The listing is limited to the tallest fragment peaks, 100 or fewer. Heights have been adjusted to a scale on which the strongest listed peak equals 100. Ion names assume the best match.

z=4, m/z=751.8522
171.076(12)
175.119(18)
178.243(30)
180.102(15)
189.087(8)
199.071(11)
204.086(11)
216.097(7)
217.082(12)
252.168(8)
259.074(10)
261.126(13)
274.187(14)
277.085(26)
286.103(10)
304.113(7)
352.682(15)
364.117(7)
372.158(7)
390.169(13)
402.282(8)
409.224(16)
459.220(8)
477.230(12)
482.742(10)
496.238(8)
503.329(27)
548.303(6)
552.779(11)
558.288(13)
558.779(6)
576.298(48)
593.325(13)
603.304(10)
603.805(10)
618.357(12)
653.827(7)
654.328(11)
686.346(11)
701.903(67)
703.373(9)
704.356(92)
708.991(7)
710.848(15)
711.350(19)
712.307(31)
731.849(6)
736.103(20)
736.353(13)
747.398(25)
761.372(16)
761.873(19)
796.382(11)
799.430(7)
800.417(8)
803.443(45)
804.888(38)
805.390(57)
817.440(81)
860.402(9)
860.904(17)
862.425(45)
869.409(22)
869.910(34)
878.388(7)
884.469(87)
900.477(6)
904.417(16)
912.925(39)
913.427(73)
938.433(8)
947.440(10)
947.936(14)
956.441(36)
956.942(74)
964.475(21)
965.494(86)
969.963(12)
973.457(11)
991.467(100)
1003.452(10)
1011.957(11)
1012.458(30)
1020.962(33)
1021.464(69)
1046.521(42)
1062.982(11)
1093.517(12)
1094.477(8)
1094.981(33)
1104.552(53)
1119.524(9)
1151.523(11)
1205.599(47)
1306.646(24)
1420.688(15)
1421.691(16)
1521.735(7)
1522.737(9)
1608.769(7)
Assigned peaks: 175.119 is y1 +R, 274.187 is y2 +V, 402.282 is y3 +K, 503.329 is y4 +T, 252.168 is y4^2, 618.357 is y5 +D, 747.398 is y6 +E, 862.425 is y7 +D, 991.467 is y8 +E, 496.238 is y8^2, 1104.552 is y9 +I, 552.779 is y9^2, 1205.599 is y10 +T, 603.304 is y10^2, 1306.646 is y11 +T, 653.827 is y11^2, 1420.688 is y12 +N, 710.848 is y12^2, 1521.735 is y13 +T, 761.372 is y13^2, 1608.769 is y14 +S, 804.888 is y14^2, 869.409 is y15^2 +E, 912.925 is y16^2 +S, 956.441 is y17^2 +S, 1020.962 is y18^2 +E, 1094.477 is y19^2 +M(ox), 477.230 is b5, 576.298 is b6 +V, 704.356 is b7 +Q, 352.682 is b7^2, 817.440 is b8 +L, 409.224 is b8^2, 964.475 is b9 +M(ox), 482.742 is b9^2, 1093.517 is b10 +E, 973.457 is y8-H2O, 796.382 is y14-NH3^2, 860.402 is y15-H2O^2, 860.904 is y15-NH3^2, 904.417 is y16-NH3^2, 947.936 is y17-NH3^2, 1011.957 is y18-H2O^2, 1012.458 is y18-NH3^2, 459.220 is b5-H2O, 558.288 is b6-H2O, 686.346 is b7-H2O, 799.430 is b8-H2O, 800.417 is b8-NH3, 900.477 is b9-CH4SO, 947.440 is b9-NH3, 1062.982 is b20-H2O^2, 548.303 is a6, 171.076 is int(ST-H2O), 189.087 is int(ST), 199.071 is int(ES-H2O), 216.097 is int(TN), 217.082 is int(ES), 259.074 is int(M(ox)E-H2O), 261.126 is int(LM(ox)), 277.085 is int(M(ox)E), 286.103 is int(ESS-H2O), 304.113 is int(ESS), 364.117 is int(M(ox)ES), 372.158 is int(LM(ox)E-H2O), 390.169 is int(LM(ox)E), 603.805 is y10^2 isotope, 654.328 is y11^2 isotope, 711.350 is y12^2 isotope, 761.873 is y13^2 isotope, 805.390 is y14^2 isotope, 869.910 is y15^2 isotope, 913.427 is y16^2 isotope, 956.942 is y17^2 isotope, 1021.464 is y18^2 isotope, 1421.691 is y12 isotope, 1522.737 is y13 isotope
Proposed peptide: KSSSSVQLM(ox)ESSESTNTTIEDEDTKVR
Reliability: secure
Mods: oxidation on M9
Molecular formula: C119H202N34O54S
Theoretical neutral mass: 3003.3826 Da
Intensity explained: 75%
Cleavages seen: 22 of 26
Source protein: Isoform B of Calcium/calmodulin-dependent protein kinase type II subunit alpha (CAMK2A, Q9UQM7-2)
Organism: Homo sapiens

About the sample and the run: The specimen is from Homo sapiens. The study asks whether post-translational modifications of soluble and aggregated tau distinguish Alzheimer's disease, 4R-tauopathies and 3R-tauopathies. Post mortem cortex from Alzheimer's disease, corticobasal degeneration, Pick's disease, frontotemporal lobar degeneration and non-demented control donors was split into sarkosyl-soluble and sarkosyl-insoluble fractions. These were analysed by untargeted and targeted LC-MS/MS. Experimental condition: material: post mortem brain cortex. Proteolysis: trypsin. Run on Orbitrap Fusion Lumos, fragmented with HCD.